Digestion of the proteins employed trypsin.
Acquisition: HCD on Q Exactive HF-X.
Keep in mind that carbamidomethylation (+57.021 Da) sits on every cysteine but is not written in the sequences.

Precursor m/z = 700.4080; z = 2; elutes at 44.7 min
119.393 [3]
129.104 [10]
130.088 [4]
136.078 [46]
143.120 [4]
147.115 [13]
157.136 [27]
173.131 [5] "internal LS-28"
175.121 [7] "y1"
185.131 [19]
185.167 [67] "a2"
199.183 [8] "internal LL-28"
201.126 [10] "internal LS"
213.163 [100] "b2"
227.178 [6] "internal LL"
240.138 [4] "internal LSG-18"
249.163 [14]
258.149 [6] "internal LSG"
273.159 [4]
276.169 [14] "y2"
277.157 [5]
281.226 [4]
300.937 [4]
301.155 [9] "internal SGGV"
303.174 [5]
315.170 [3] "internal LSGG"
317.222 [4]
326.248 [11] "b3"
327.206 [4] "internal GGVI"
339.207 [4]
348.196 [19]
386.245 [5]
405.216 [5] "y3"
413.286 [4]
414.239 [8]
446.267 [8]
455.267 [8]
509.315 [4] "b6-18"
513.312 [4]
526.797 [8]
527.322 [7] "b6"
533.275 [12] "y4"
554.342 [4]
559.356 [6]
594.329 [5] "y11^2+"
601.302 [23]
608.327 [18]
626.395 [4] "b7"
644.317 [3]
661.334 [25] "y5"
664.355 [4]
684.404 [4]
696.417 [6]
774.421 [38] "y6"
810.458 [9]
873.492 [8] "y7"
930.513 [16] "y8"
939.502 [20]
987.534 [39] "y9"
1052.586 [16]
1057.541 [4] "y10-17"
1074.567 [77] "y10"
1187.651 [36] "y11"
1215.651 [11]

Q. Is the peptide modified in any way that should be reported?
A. No modifications to list.

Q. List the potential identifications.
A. {"VLLSGGVIQQETR": 0.99}
Looks chimeric with: ALYIENHLGIEK/2 at m/z 700.39, with y1 147.115, b2 185.131, b3 348.196, y4 446.267, y5 559.356, y6 696.417, y7 810.458, y8 939.502, y9 1052.586, y10 1215.651